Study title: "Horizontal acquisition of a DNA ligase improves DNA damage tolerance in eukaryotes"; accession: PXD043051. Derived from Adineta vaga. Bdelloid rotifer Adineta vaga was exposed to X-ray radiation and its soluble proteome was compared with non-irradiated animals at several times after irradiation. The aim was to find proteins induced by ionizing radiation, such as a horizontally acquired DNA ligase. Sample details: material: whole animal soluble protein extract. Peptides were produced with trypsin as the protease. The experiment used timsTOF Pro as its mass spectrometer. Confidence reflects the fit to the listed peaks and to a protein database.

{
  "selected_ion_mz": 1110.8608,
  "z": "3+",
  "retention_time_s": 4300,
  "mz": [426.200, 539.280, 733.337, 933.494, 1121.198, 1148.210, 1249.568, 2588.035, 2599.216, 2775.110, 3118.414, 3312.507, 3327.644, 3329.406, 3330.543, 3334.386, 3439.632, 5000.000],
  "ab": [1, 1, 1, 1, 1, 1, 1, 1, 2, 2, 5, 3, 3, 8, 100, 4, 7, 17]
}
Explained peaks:
933.49 → y17^2
3118.41 → y27
733.34 → b6
2599.22 → b23
Best match: VISSWC(+57.02)NC(+57.02)ESNQPTVADLHSLVTSNELNR
Assignment confidence: 60%